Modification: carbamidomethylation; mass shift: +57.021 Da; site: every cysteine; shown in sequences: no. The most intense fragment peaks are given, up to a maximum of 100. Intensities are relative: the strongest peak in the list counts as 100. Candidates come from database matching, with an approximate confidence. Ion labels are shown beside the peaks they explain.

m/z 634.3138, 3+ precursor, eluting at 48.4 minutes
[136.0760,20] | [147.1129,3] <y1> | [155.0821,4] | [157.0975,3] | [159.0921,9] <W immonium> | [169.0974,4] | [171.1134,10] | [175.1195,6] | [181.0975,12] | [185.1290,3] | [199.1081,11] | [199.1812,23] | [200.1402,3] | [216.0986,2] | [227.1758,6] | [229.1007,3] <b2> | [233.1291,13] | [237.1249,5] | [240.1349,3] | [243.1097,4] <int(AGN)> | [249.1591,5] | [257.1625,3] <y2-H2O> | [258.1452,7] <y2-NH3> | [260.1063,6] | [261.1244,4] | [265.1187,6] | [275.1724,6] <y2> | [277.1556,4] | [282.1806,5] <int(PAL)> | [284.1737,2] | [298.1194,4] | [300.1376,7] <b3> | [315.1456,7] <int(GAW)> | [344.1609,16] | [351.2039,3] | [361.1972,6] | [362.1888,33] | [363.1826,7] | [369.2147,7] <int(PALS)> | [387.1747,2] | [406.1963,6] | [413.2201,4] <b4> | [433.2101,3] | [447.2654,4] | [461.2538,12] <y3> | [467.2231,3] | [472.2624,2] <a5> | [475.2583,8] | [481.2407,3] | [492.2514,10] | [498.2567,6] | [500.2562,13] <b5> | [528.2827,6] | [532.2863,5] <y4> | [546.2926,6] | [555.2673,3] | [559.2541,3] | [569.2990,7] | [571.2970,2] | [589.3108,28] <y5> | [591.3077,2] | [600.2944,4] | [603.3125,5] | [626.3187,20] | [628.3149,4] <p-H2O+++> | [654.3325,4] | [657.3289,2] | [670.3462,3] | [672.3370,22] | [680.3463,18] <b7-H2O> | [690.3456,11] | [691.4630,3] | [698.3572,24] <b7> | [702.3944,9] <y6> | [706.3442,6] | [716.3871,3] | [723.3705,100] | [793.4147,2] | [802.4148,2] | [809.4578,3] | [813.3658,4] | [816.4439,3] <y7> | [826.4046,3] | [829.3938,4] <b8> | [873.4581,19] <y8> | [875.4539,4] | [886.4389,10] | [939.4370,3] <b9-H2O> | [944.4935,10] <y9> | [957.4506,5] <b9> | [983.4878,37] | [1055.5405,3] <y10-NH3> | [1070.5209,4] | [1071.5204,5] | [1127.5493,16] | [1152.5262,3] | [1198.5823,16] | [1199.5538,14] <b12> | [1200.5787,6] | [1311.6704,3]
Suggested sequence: MPALSPTMQAGNIGAWQK
Confidence: probable
Modifications: none | Monoisotopic mass: 1899.9335 Da | Explained intensity: 29% | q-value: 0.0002 | Protein: Acetyltransferase component of pyruvate dehydrogenase complex (FUG_LOCUS416559, A0A2H3GBH7) | Position in protein: 41-58 | Measured neutral mass: 1899.920 Da | Residues whose order the peaks leave open: M1-P2, P6-T7
Apparently also in the isolation window: LLPTYLAGSPYPGAHWR [z=3] - y1 175.1195, b2 227.1758, y2 361.1972, y3 498.2567, y4 569.2990, y5 626.3187, y6 723.3705, y7 886.4389, y8 983.4878, y9 1070.5209, y11 1198.5823

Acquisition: Derived from Fusarium graminearum. Sample details: extract: stress granule-enriched fraction. The proteins had been digested by trypsin. The spectra were recorded on Q Exactive.